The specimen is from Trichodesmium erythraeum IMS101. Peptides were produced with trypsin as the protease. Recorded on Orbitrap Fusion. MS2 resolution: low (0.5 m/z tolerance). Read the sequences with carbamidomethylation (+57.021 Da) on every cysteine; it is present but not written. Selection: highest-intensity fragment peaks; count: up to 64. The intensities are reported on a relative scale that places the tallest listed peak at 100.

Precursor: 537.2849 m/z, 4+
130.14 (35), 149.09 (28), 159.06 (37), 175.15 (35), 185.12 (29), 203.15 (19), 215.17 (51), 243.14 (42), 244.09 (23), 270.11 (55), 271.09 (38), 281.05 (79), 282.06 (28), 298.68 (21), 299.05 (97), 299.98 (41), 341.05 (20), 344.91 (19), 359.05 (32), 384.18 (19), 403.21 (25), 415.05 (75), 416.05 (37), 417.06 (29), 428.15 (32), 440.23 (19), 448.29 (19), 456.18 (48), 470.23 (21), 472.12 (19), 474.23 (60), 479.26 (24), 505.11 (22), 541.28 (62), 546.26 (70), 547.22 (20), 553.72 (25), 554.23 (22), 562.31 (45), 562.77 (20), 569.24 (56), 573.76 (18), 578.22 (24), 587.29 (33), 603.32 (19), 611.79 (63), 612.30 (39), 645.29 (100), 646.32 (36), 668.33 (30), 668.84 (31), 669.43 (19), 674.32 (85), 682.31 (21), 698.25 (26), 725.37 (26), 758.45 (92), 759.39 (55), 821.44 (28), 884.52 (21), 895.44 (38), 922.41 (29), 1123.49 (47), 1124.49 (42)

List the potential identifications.
LEPGDWLIVNNHIVYHAR (confidence 99%)

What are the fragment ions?
159.06: immonium W
175.15: y(1)
215.17: a(2)
243.14: b(2)
448.29: y(7)(2+)
546.26: y(4)
547.22: y(4) 13C
562.31: y(9)(2+)
569.24: b(10)(2+)
611.79: y(10)(2+)
645.29: y(5)
646.32: y(5) 13C
668.84: y(11)(2+)
698.25: b(6)
725.37: y(12)(2+)
758.45: y(6)
759.39: y(6) 13C
895.44: y(7)
1123.49: y(9)
1124.49: y(9) 13C

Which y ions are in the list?
y1, y4, y5, y6, y7, y9, y10, y11 and y12.

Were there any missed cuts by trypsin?
No site was missed.

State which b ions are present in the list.
b2, b6 and b10.

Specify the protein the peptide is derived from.
TauD/TfdA-like domain-containing protein (Tery_3125, Q10ZR7), residues 258 to 275.